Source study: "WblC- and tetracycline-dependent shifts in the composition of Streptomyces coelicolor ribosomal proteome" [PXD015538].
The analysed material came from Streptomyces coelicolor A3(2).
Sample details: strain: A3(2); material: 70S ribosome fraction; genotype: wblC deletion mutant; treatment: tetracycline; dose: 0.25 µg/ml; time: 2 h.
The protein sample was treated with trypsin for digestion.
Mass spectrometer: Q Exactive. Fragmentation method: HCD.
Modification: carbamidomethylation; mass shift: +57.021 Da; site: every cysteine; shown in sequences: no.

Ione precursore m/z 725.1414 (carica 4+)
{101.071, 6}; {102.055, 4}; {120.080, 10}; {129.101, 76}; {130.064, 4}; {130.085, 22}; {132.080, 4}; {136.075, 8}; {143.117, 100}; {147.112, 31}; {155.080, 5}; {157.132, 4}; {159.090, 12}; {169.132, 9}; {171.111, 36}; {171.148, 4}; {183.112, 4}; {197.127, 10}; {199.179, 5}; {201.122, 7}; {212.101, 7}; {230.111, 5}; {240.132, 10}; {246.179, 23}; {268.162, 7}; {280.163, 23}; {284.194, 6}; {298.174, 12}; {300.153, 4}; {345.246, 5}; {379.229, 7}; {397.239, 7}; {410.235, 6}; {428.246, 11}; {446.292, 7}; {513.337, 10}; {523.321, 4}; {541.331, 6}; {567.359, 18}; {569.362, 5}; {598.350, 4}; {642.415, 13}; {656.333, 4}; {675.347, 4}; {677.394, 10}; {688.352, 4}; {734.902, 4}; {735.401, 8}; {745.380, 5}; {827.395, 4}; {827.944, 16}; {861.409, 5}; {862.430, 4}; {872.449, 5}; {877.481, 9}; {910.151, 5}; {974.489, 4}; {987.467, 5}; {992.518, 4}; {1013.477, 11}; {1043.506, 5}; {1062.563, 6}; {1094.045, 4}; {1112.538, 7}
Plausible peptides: {"GILGEKLGM(ox)TQVWDENNRVVPVTVVK": 0.99}
Chemical formula: C128H213N35O39S; Theoretical neutral mass: 2896.5481 Da; Error: -4.0 ppm; Intensity explained: 71%; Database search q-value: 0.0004; From protein: Large ribosomal subunit protein uL3 (rplC, Q9L0E0); Location: 7-32; Precursor neutral mass: 2896.536 Da
Fragment assignments: 147.112 = y1 | 246.179 = y2 | 345.246 = y3 | 446.292 = y4 | 642.415 = y6 | 677.394 = y12^2 | 734.902 = y13^2 | 827.944 = y14^2 | 877.481 = y15^2 | 1094.045 = y19^2 | 171.111 = b2 | 284.194 = b3 | 598.350 = b6 | 129.101 = y1-18 | 130.085 = y1-17 | 143.117 = a2 | 169.132 = internal-VP-28 | 183.112 = internal-VT-18 | 197.127 = internal-VP | 201.122 = internal-VT | 212.101 = internal-TQ-18 | 230.111 = internal-TQ | 280.163 = internal-PVT-18 | 298.174 = internal-PVT | 300.153 = internal-LGE | 397.239 = internal-VPVT | 428.246 = internal-LGEK | 101.071 = imm(Q) | 102.055 = imm(E) | 159.090 = imm(W) | 735.401 = y13^2+i